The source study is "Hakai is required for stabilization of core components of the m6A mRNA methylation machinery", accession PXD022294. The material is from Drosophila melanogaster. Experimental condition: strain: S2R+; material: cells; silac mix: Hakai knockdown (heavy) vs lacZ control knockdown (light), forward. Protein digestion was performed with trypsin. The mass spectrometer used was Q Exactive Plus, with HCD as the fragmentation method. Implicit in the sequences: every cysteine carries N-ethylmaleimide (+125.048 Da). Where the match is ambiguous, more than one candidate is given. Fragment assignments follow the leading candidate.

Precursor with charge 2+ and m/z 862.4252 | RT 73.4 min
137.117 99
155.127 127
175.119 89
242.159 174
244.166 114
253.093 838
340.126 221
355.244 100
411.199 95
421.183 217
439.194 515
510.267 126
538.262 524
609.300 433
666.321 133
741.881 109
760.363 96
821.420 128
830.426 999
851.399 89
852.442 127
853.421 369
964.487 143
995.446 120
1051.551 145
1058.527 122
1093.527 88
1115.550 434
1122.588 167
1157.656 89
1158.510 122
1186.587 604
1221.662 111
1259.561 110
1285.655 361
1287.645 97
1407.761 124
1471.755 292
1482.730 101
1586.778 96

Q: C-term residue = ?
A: Lysine, i.e. K.

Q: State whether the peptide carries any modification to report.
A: Yes. Reportable: oxidation on M13 and a heavy SILAC label on K17.

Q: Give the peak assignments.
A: 155.127 [y1]; 242.159 [y2]; 355.244 [y3]; 760.363 [y6]; 1058.527 [y10]; 1115.550 [y11]; 1186.587 [y12]; 1285.655 [y13]; 1471.755 [y15]; 1586.778 [y16]; 253.093 [b2]; 340.126 [b3]; 439.194 [b4]; 538.262 [b5]; 609.300 [b6]; 666.321 [b7]; 851.399 [b10]; 964.487 [b11]; 1093.527 [b12]; 137.117 [y1-18]; 1051.551 [y11-64]; 1122.588 [y12-64]; 1221.662 [y13-64]; 1407.761 [y15-64]; 421.183 [b4-18]; 411.199 [a4]; 510.267 [a5]; 830.426 [parent-64^2]; 853.421 [parent-18^2]

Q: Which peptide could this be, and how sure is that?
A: HDSVVAGGGAIEM(+15.99)ELSK(+8.01) - 0.99

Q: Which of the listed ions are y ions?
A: y1, y2, y3, y6, y10, y11, y12, y13, y15 and y16.

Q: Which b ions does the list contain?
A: b2, b3, b4, b5, b6, b7, b10, b11 and b12.